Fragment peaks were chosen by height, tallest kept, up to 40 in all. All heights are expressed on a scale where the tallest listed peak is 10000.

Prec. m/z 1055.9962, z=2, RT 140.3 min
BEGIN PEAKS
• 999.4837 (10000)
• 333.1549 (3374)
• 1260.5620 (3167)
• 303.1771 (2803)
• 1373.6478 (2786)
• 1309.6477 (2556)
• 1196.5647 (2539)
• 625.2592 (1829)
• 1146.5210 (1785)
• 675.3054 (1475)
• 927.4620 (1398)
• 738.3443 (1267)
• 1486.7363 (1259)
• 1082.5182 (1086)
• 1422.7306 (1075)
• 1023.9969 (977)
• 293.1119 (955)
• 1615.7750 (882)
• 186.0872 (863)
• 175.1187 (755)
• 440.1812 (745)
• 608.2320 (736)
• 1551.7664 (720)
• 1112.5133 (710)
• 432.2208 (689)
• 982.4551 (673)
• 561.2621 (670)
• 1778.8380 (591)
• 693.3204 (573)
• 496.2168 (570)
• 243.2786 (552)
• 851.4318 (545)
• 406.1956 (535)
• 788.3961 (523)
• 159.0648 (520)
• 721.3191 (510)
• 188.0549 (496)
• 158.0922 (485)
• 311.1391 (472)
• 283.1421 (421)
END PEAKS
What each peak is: 175.1187: y_1 +R; 303.1771: y_2 +Q; 432.2208: y_3 +E; 561.2621: y_4 +E; 675.3054: y_5 +N; 788.3961: y_6 +L; 999.4837: y_8 +PN; 1146.5210: y_9 +M[Oxidation]; 1260.5620: y_10 +N; 1373.6478: y_11 +L; 1486.7363: y_12 +I; 1615.7750: y_13 +E; 1778.8380: y_14 +Y; 186.0872: b_2 +NA; 333.1549: b_3 +F; 496.2168: b_4 +Y; 625.2592: b_5 +E; 738.3443: b_6 +I; 851.4318: b_7 +L; 1112.5133: b_9 +NM[Oxidation]; 982.4551: y_8-NH3; 1082.5182: y_9-CH4SO; 1196.5647: y_10-CH4SO; 1309.6477: y_11-CH4SO; 1422.7306: y_12-CH4SO; 1551.7664: y_13-CH4SO; 608.2320: b_5-NH3; 721.3191: b_6-NH3; 158.0922: a_2; 1023.9969: p-CH4SO 2+; 283.1421: int(FY-CO); 293.1119: int(YE); 311.1391: int(FY); 406.1956: int(YEI); 440.1812: int(FYE)
Possible peptides: {"NAFYEILNM[Oxidation]PNLNEEQR": "high"}
Modified residues: oxidation on M9
Elemental formula: C91H139N25O31S
Precursor mass error: -0.5 ppm
Bond coverage: 14 of 16
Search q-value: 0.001
Protein match: Immunoglobulin G-binding protein A (spa, P38507)
Location: 164-180
Specificity: one end was not made by the enzyme
Order taken from the database: N1-A2, P10-N11

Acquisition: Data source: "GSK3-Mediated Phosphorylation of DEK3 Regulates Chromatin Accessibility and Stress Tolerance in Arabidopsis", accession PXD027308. Organism(s): Arabidopsis thaliana. The digest was prepared with trypsin. The instrument in this experiment was Q Exactive; ions were fragmented by HCD.